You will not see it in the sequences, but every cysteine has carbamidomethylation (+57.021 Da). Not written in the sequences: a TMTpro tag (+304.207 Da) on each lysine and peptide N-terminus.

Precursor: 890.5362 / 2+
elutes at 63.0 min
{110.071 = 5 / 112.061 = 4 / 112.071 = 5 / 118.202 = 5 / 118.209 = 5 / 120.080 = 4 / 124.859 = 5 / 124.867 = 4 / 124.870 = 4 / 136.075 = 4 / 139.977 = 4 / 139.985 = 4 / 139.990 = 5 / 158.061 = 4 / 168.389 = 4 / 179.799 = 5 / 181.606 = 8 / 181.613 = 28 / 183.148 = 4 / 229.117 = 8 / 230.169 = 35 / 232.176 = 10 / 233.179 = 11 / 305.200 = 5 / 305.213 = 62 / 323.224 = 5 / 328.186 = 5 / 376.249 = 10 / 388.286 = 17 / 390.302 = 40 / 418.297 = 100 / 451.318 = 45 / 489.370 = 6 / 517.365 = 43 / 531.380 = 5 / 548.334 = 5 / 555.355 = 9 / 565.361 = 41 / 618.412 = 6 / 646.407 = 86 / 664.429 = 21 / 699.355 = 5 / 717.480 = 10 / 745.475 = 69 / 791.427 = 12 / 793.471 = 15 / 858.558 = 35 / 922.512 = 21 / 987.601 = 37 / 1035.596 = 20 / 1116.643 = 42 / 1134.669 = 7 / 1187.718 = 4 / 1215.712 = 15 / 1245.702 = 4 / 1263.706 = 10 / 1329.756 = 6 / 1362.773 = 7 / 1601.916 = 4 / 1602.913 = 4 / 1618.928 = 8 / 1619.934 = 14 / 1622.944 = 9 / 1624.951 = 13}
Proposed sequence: LVEVIEEVNK (secure)
Modified residues: only the fixed ones | Monoisotopic mass: 1779.0639 Da | Error: -3.4 ppm | Share of listed intensity explained: 73% | Bonds covered: 9 of 9 | Measured neutral mass: 1779.058 Da | Order taken from the database: none
Fragment ions:
{110.071 = 5 (n/a) / 112.061 = 4 (n/a) / 112.071 = 5 (n/a) / 118.202 = 5 (n/a) / 118.209 = 5 (n/a) / 120.080 = 4 (n/a) / 124.859 = 5 (n/a) / 124.867 = 4 (n/a) / 124.870 = 4 (n/a) / 136.075 = 4 (n/a) / 139.977 = 4 (n/a) / 139.985 = 4 (n/a) / 139.990 = 5 (n/a) / 158.061 = 4 (n/a) / 168.389 = 4 (n/a) / 179.799 = 5 (n/a) / 181.606 = 8 (n/a) / 181.613 = 28 (n/a) / 183.148 = 4 (n/a) / 229.117 = 8 (internal VE) / 230.169 = 35 (n/a) / 232.176 = 10 (n/a) / 233.179 = 11 (n/a) / 305.200 = 5 (n/a) / 305.213 = 62 (cleaved tag) / 323.224 = 5 (n/a) / 328.186 = 5 (internal VEV) / 376.249 = 10 (n/a) / 388.286 = 17 (n/a) / 390.302 = 40 (a1) / 418.297 = 100 (b1) / 451.318 = 45 (y1) / 489.370 = 6 (a2) / 517.365 = 43 (b2) / 531.380 = 5 (n/a) / 548.334 = 5 (y2-NH3) / 555.355 = 9 (n/a) / 565.361 = 41 (y2) / 618.412 = 6 (a3) / 646.407 = 86 (b3) / 664.429 = 21 (y3) / 699.355 = 5 (n/a) / 717.480 = 10 (a4) / 745.475 = 69 (b4) / 791.427 = 12 (n/a) / 793.471 = 15 (y4) / 858.558 = 35 (b5) / 922.512 = 21 (y5) / 987.601 = 37 (b6) / 1035.596 = 20 (y6) / 1116.643 = 42 (b7) / 1134.669 = 7 (y7) / 1187.718 = 4 (a8) / 1215.712 = 15 (b8) / 1245.702 = 4 (y8-H2O) / 1263.706 = 10 (y8) / 1329.756 = 6 (b9) / 1362.773 = 7 (y9) / 1601.916 = 4 (n/a) / 1602.913 = 4 (n/a) / 1618.928 = 8 (n/a) / 1619.934 = 14 (n/a) / 1622.944 = 9 (n/a) / 1624.951 = 13 (n/a)}

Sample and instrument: Derived from Homo sapiens. Sample details: material: Merkel cell carcinoma cells. Enzyme: trypsin. Fragmentation by HCD; spectra measured on Orbitrap Eclipse.